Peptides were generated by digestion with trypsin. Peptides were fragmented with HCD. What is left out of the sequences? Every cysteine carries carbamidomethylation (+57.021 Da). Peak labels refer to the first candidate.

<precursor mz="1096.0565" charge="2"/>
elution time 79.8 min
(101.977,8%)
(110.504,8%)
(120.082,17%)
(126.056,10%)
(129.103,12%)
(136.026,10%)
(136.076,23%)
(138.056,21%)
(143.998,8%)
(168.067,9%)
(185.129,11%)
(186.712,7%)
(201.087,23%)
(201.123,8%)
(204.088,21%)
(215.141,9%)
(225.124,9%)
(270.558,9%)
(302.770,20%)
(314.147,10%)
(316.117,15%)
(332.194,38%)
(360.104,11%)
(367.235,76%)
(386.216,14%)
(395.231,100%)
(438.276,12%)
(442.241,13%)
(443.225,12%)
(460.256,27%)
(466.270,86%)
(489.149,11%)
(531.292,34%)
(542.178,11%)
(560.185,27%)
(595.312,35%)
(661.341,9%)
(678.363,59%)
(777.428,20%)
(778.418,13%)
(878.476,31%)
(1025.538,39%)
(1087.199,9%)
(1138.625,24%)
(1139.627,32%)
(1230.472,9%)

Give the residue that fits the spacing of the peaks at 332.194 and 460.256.
The residue mass of glutamine (Q) is 128.059, which matches the gap of 128.062.

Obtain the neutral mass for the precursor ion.
It is 2190.098 Da, since (m/z − 1.00728) × 2 gives that value.

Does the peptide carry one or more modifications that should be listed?
Affirmative: cyclisation to pyroglutamate on the N-terminus.

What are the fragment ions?
332.194: y3, 460.256: y4, 531.292: y5, 678.363: y6, 777.428: y7, 878.476: y8, 1025.538: y9, 1138.625: y10, 225.124: b2, 395.231: b4, 466.270: b5, 595.312: b6, 129.103: y1-H2O, 442.241: y4-H2O, 443.225: y4-NH3, 661.341: y6-NH3, 367.235: a4, 438.276: a5, 185.129: internal-LA, 201.087: internal-AE, 201.123: internal-TV, 314.147: internal-QGQ, 316.117: internal-AED, 360.104: internal-DED, 489.149: internal-EDED, 120.082: Imm-F, 1139.627: y10 13C

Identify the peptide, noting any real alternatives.
* [Gln->pyro-Glu]-QLGLAEDEDVLFTVFAQGQK [0.99]

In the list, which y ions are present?
y3, y4, y5, y6, y7, y8, y9 and y10.

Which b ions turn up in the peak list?
b2, b4, b5 and b6.